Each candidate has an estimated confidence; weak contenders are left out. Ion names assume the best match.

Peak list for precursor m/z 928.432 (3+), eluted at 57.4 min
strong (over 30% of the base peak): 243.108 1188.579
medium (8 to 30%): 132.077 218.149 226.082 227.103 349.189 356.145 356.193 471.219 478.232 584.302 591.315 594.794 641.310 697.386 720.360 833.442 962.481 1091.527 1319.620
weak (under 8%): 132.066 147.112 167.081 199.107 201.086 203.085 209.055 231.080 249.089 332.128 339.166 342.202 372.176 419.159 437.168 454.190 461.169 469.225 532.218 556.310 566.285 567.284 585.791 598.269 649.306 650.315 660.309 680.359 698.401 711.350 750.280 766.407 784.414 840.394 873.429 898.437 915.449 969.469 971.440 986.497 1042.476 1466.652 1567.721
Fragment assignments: y(1)+ +K 147.112, y(2)+ +A 218.149, y(3)+ +M 349.189, y(4)+ +E 478.232, y(5)+ +L 591.315, y(6)+ +E 720.360, y(7)+ +I 833.442, y(8)+ +E 962.481, y(9)+ +E 1091.527, y(10)+ +P 1188.579, y(10)++ 594.794, y(11)+ +M 1319.620, y(11)++ 660.309, y(12)+ +M[Oxidation] 1466.652, b(2)+ +NQ 243.108, b(3)+ +L 356.193, b(4)+ +D 471.219, b(5)+ +I 584.302, b(6)+ +I 697.386, b(7)+ +S 784.414, b(8)+ +M 915.449, b(9)+ +A 986.497, y(10)-H2O++ 585.791, b(2)-NH3+ 226.082, b(3)-NH3+ 339.166, b(4)-NH3+ 454.190, b(6)-NH3+ 680.359, b(7)-H2O+ 766.407, b(8)-NH3+ 898.437, b(9)-NH3+ 969.469, a(5)+ 556.310, int. PE-CO 199.107, int. AE 201.086, int. MA 203.085, int. PE 227.103, int. TM[Oxidation]-H2O 231.080, int. TM[Oxidation] 249.089, int. MAE 332.128, int. LDI 342.202, int. PEE 356.145, int. EEI 372.176, int. SMAE 419.159, int. PEEI 469.225, int. PEEIE 598.269, int. PEEIEL 711.350
Hits: {"NQLDIISMAETTM[Oxidation]MPEEIELEMAK": 0.98}
Modified residues: oxidation on M13
Bond coverage: 20 of 23
Protein's organism: Homo sapiens
Neutral mass: 2782.274 Da
Order not shown by the fragments: N1-Q2, E10-T12

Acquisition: The biological source of the sample is Homo sapiens. Proteolysis was carried out with trypsin. Fragmentation technique: HCD.